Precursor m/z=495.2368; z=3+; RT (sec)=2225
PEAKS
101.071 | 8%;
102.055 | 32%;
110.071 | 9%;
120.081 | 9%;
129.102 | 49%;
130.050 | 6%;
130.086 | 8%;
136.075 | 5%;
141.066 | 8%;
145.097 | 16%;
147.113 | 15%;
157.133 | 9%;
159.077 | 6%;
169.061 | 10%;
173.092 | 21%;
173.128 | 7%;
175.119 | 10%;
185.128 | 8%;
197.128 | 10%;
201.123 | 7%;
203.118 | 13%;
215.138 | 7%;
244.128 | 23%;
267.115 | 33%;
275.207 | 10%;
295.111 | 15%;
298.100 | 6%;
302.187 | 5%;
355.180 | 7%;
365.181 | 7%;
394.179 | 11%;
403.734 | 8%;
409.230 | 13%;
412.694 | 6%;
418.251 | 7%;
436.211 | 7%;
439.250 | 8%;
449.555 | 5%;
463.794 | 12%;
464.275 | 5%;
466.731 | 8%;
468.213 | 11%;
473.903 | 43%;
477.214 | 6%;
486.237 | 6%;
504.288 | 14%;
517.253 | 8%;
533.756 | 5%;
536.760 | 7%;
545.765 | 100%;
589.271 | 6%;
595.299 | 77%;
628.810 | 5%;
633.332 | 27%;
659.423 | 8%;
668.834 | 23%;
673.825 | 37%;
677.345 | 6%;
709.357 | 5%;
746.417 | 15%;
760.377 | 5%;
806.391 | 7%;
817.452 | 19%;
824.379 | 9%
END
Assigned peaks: 175.119: y_1, 418.251: y_3, 466.731: y_8 2+, 517.253: y_9 2+, 545.765: y_10 2+, 595.299: y_11 2+, 668.834: y_12 2+, 295.111: b_2, 394.179: b_3, 536.760: y_10-H2O 2+, 267.115: a_2, 473.903: prec-CH4SO 3+, 244.128: internal TAA, 101.071: Q immonium, 102.055: E immonium, 120.081: F immonium
Rank 1: M[Oxidation]FVGTAAQEDRSR (very high, 99%)
Formula: C60H98N20O22S
Calculated monoisotopic mass: 1482.6885 Da
Mass error: +0.0 ppm
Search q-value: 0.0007
Source protein: Phosphoserine aminotransferase (serC, A0A139L7C4)
Protein positions: 277-289
Taxon: Bacteroides intestinalis
Order not shown by the fragments: A6-D10, R11-S12

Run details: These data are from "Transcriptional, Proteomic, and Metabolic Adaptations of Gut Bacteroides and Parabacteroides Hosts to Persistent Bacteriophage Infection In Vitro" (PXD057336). Protein cleavage by trypsin. Recorded with HCD fragmentation (instrument: Orbitrap Exploris 480).